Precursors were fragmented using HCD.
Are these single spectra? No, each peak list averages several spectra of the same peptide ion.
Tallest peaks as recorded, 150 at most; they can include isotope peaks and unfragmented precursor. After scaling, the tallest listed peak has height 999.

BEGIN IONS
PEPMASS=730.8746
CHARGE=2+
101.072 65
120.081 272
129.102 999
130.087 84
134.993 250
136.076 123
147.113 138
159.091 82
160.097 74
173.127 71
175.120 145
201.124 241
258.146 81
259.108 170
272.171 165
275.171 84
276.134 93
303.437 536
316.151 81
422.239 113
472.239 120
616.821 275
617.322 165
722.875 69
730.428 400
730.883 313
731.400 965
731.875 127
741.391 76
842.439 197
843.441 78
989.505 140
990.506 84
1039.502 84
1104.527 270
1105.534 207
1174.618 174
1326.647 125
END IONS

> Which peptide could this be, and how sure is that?
DLKDFTATFFQK [secure]

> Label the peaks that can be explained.
101.072 → immonium Q
120.081 → immonium F
129.102 → y1-18
130.087 → y1-17
147.113 → y1
201.124 → a2
258.146 → y2-17
275.171 → y2
276.134 → internal FQ
422.239 → y3
472.239 → b4
616.821 → y10^2
617.322 → y10^2 isotope
730.883 → parent^2
741.391 → y6
842.439 → y7
843.441 → y7 isotope
989.505 → y8
990.506 → y8 isotope
1039.502 → b9
1104.527 → y9
1105.534 → y9 isotope